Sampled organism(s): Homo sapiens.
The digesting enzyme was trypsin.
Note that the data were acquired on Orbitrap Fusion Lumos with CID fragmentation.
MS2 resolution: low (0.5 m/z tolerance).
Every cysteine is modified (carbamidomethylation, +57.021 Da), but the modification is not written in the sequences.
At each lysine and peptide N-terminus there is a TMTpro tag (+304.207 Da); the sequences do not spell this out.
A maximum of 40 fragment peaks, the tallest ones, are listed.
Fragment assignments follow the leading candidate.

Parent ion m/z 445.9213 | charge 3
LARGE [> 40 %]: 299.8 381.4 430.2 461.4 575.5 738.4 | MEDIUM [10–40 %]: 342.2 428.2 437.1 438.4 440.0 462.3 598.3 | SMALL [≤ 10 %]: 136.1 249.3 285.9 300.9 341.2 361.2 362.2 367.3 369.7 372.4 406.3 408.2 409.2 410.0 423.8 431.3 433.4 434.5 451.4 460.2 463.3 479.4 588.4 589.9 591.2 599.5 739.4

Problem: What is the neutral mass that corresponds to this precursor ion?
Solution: 1334.742 Da [(m/z − 1.00728) × 3].

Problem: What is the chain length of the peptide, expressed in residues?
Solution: Length: 8 residues.

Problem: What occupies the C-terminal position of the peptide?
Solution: Arginine, written R.

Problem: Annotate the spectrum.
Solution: 575.5 y4, 738.4 y5 +Y, 369.7 y5^2, 438.4 y6^2 +H, 461.4 b2 +GV, 598.3 b3 +H, 299.8 b3^2, 381.4 b4^2 +Y, 433.4 a2, 440.0 precursor-H2O^3, 136.1 imm(Y), 599.5 b3 M+1, 739.4 y5 M+1

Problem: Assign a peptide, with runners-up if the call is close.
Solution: GVHYITWR
Probability: 99%

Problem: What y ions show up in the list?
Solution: y4, y5 and y6.